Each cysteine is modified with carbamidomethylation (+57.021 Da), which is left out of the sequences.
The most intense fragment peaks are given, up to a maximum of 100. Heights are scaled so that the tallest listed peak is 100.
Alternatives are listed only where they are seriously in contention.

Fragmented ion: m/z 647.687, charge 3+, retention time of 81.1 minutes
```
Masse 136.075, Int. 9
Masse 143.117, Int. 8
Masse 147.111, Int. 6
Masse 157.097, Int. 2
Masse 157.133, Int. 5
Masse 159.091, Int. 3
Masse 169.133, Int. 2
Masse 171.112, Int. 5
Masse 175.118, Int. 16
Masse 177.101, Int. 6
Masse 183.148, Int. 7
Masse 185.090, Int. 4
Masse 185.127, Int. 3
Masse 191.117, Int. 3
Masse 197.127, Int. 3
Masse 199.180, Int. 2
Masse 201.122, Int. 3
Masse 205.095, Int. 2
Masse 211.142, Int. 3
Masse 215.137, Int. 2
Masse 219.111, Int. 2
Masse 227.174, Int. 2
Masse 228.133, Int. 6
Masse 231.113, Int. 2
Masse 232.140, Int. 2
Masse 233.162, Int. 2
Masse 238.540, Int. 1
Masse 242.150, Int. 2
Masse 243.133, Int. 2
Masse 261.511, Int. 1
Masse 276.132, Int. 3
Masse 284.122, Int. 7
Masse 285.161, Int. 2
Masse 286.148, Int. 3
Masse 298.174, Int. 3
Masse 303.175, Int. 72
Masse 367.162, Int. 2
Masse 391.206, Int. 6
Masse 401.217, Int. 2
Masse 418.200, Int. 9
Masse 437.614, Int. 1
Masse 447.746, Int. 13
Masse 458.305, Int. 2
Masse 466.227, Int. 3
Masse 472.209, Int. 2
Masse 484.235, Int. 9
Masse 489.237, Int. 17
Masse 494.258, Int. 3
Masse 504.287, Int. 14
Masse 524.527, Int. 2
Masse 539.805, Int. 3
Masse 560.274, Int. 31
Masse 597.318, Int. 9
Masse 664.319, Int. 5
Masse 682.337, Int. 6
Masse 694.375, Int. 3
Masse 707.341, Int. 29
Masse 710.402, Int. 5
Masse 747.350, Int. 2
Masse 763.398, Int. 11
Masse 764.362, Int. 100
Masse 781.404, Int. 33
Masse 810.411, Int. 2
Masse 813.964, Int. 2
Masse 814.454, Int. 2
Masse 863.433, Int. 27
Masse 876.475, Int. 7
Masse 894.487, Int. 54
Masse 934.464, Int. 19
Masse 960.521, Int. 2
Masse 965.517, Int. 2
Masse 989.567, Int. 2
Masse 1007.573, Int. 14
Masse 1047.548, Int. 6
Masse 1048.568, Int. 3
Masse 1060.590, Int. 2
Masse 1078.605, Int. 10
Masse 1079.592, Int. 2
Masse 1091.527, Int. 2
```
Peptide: SPLPADTVILAVGFAADQR, 99%
Modifications: none | Calculated monoisotopic mass: 1940.0367 Da | Backbone bonds with an ion: 14 of 18 | Source protein: NADH:flavin oxidoreductase/NADH oxidase (Moth_2056, Q2RGT7) | Position in protein: 612-630 | Species: Moorella thermoacetica
Identified fragments: y7+ = 764.362; y2+ = 303.175; b9+ = 894.487; b8+ = 781.404; y5+ = 560.274; y6+ = 707.341; y8+ = 863.433; y9+ = 934.464; y4+ = 489.237; y1+ = 175.118; b10+ = 1007.573; b8-H2O+ = 763.398; b11+ = 1078.605; int PADTV = 484.235; int PADTVI = 597.318; y3+ = 418.200; int AV-CO = 143.117; b9-H2O+ = 876.475; int PAD = 284.122; int PL-CO = 183.148; y10+ = 1047.548; b7+ = 682.337; int GF-CO = 177.101; int AVG = 228.133; int LA-CO = 157.133; int AV = 171.112; b7-H2O+ = 664.319; b2+ = 185.090; int LA = 185.127; y2-NH3+ = 286.148; int FA-CO = 191.117; int PLPAD = 494.258; int PL = 211.142; b3+ = 298.174; int TV = 201.122; int GFA = 276.132; int IL-CO = 199.180; b11-H2O+ = 1060.590; int IL = 227.174; y4-NH3+ = 472.209; a2+ = 157.097; b10-H2O+ = 989.567; int GF = 205.095; int FA = 219.111

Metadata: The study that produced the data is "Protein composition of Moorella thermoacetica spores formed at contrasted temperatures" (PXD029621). The origin of the sample is Moorella thermoacetica ATCC 39073. The sample: strain: ATCC 39073; material: spores; treatment: sporulation at 55 °C; medium: meat liver agar; extract: total spore protein extract. The proteins underwent trypsin digestion. The mass spectrometer used was Exactive Plus, with HCD as the fragmentation method.